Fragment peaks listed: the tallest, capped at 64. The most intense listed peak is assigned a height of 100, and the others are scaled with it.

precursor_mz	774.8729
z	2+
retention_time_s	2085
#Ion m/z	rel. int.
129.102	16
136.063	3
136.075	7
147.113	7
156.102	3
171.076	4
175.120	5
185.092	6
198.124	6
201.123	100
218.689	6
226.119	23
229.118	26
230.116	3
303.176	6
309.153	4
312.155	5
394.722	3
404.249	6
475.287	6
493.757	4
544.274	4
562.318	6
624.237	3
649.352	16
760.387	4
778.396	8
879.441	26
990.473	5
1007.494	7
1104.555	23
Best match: DITDPQTESSASGLK [99%]
Elemental formula: C63H105N17O28; Mass error: -0.2 ppm; Intensity explained: 82%; Measured neutral mass: 1547.731 Da; Order not fixed by the main ion series: D1-I2, T3-D4, S12-L14
Ion assignments:
147.113: y_1
404.249: y_4
475.287: y_5
562.318: y_6
649.352: y_7
778.396: y_8
879.441: y_9
1007.494: y_10
1104.555: y_11
229.118: b_2
129.102: y_1-H2O
760.387: y_8-H2O
990.473: y_10-NH3
312.155: b_3-H2O
201.123: a_2
198.124: int. PQ-CO
226.119: int. PQ

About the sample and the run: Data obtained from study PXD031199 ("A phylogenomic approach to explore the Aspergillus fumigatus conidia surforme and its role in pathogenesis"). Conditions of this sample: material: conidial surface peptides (trypsin shaving); medium: potato dextrose agar. Protease for the digest: trypsin. Which instrument? Q Exactive HF.